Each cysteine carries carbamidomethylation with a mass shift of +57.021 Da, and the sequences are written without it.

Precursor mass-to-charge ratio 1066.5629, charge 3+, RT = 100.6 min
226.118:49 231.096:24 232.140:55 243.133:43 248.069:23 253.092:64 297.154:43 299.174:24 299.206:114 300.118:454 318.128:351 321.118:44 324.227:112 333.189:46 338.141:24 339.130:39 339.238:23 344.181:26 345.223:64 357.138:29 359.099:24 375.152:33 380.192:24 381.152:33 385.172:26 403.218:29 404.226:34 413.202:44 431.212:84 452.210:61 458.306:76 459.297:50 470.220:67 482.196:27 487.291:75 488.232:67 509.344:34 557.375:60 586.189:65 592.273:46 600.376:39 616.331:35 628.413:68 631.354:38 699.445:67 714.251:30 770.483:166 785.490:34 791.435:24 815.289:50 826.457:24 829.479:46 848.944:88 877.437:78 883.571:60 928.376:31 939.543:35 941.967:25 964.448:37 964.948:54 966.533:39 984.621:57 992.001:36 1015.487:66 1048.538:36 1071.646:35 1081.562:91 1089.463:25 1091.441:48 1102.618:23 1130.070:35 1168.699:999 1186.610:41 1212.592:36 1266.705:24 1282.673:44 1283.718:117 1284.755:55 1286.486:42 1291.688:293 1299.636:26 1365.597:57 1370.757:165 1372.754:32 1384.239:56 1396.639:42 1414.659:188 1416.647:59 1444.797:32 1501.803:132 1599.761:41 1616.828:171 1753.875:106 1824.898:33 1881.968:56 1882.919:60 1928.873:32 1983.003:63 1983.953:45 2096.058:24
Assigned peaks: y2 +GR 232.14 | y3 +L 345.22 | y4 +I 458.31 | y5 +V 557.38 | y6 +A 628.41 | y7 +A 699.45 | y8 +A 770.48 | y9 +I 883.57 | y10 +T 984.62 | y11 +S 1071.65 | y12 +P 1168.70 | y13 +D 1283.72 | y14 +S 1370.76 | y15 +M 1501.80 | y16 +D 1616.83 | y17 +H 1753.88 | y17^2 877.44 | y18 +A 1824.90 | y19 +G 1881.97 | y20 +T 1983.00 | y20^2 992.00 | y21 +L 2096.06 | y21^2 1048.54 | y22^2 +Y 1130.07 | y23^2 +L 1186.61 | y25^2 +PI 1291.69 | y27^2 +GK 1384.24 | b3 +STE 318.13 | b4 +L 431.21 | b5 +G 488.23 | b6 +K 616.33 | b8 +PI 826.46 | b9 +L 939.54 | b10 +Y 1102.62 | b14 1444.80 | b15^2 +H 791.44 | b16^2 +D 848.94 | b19^2 +MSD 1015.49 | y13-NH3 1266.71 | y25-H2O^2 1282.67 | b3-H2O 300.12 | b4-H2O 413.20 | b5-H2O 470.22 | a4 403.22 | TE internal 231.10 | EL internal 243.13 | HD internal 253.09 | LGK internal 299.21 | PIL internal 324.23 | KPI internal 339.24 | TEL internal 344.18 | GAHD internal 381.15 | PILY internal 487.29 | PILYL internal 600.38
Candidates:
1) STELGKPILYLTGAHDMSDPSTIAAAVILGR (very strong)
Calculated monoisotopic mass: 3196.6802 Da | Mass error: -4.2 ppm | Share of listed intensity explained: 72% | Cleavages seen: 26 of 30 | Protein's organism: Nitrospira moscoviensis | Residues whose order the peaks leave open: S1-E3, P7-I8, G30-R31

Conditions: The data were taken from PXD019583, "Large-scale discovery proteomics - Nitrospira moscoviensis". The sample was taken from Nitrospira moscoviensis. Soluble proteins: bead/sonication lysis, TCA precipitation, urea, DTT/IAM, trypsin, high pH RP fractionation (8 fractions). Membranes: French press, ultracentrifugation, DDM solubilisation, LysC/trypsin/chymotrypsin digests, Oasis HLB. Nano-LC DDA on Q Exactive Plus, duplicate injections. The sample: run type: fraction series; strain: M-1; genome: NZ_CP011801.1; material: cells; medium: NOB mineral salts medium with nitrite; setting: membrane bioreactor, steady state; extract: soluble protein fraction, high pH reversed-phase fractionated; fraction: high pH fraction 8. The sample was digested using trypsin.